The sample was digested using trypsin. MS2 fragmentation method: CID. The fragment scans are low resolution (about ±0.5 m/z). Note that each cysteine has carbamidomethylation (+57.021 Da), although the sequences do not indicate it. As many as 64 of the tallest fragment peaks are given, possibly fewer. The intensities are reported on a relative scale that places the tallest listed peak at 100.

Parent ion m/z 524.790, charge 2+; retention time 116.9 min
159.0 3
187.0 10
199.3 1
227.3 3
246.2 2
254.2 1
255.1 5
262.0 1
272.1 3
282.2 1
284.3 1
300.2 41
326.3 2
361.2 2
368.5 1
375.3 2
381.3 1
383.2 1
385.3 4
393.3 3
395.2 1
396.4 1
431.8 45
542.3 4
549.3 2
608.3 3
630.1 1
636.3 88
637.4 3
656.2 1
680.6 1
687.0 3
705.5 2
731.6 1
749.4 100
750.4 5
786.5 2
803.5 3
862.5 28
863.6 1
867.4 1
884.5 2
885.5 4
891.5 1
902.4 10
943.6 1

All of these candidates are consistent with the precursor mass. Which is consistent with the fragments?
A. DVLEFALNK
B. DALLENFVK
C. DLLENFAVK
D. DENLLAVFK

B fits best.

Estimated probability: 99%
Peak labels: a_2 = 159.0; b_2 = 187.0; y_2 = 246.2; a_3 = 272.1; b_3 = 300.2; a_4 = 385.3; y_3 = 393.3; y_7²⁺ = 431.8; b_5 = 542.3; y_5 = 636.3; y_5 iso1 = 637.4; y_6 = 749.4; y_6 iso1 = 750.4; b_7 = 803.5; y_7 = 862.5; y_7 iso1 = 863.6; b_8-NH3 = 885.5; b_8 = 902.4